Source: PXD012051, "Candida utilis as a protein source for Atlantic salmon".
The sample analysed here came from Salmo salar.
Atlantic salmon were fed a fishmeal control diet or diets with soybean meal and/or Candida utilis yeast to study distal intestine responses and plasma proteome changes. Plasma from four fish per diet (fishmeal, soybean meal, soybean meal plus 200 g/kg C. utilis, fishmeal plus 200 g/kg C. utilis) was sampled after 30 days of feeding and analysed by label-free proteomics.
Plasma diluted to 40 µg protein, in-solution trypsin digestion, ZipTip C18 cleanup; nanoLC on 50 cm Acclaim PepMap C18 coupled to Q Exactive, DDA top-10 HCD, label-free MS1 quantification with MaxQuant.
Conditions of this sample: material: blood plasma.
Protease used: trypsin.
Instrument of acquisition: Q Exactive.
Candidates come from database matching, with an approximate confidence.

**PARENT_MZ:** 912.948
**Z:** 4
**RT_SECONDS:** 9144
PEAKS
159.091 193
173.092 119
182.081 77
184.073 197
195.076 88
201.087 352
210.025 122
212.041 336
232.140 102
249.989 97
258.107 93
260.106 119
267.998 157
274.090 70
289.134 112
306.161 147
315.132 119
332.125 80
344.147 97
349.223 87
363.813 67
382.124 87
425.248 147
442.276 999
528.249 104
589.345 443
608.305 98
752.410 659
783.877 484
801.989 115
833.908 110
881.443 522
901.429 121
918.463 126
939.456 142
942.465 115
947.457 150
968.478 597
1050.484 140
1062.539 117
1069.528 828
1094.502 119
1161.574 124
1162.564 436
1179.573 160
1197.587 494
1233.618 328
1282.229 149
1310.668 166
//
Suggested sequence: WFNGGSRPFIFQEVIDMGGEAIQTSEYFPLGR, 90%
Modified residues: none
Chemical formula: C168H242N42O48S
Explained intensity: 65%
Bonds covered: 12 of 31
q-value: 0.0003
Observed mass: 3647.763 Da
Residues whose order the peaks leave open: W1-I10, F11-E13, V14-D16, M17-A21, P29-L30, G31-R32
Matched peaks:
y2 +GR: 232.140
y4 +PL: 442.276
y5 +F: 589.345
y6 +Y: 752.410
y7 +E: 881.443
y8 +S: 968.478
y9 +T: 1069.528
y10 +Q: 1197.587
y11 +I: 1310.668
b10: 1162.564
b13^2 +FQE: 783.877
b16^2 +VID: 947.457
y4-NH3: 425.248
y10-H2O: 1179.573
a2: 306.161
internal EA-CO: 173.092
internal EA: 201.087
internal QE: 258.107
immonium W: 159.091